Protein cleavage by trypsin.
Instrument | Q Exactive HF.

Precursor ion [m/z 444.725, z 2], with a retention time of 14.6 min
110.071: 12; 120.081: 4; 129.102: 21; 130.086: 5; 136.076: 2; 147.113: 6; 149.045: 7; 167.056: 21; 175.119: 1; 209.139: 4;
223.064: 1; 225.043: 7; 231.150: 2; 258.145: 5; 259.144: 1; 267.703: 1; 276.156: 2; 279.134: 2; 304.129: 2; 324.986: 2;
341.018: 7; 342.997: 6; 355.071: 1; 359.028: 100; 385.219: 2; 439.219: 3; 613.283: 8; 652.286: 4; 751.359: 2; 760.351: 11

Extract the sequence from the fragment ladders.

The precursor ion at m/z 444.725 carries charge 2+, so its neutral mass is 887.435 Da.

y ions read from the C-terminal end; the starting point is water plus a proton (19.018):
y1 147.113: +128.095 = K
y2 276.156: +129.043 = E
y3 439.219: +163.063 = Y
y5 613.283: +174.064 = maybe S + S
y6 760.351: +147.068 = F
Last y ion to whole peptide (MH+): 128.09 = K

So far the sequence reads KF[174.064]YEK, with masses in place of the unread parts.

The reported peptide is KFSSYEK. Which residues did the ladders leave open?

Gap 174.064 -> SS (174.064)
Total: 887.439 Da calculated, 887.435 Da from the precursor.

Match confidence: almost certain, 99%
Assignments: 129.102 = y(1)-18; 760.351 = y(6); 613.283 = y(5); 147.113 = y(1); 258.145 = y(2)-18; 130.086 = y(1)-17; 120.081 = imm F; 439.219 = y(3); 136.076 = imm Y; 276.156 = y(2); 259.144 = b(2)-17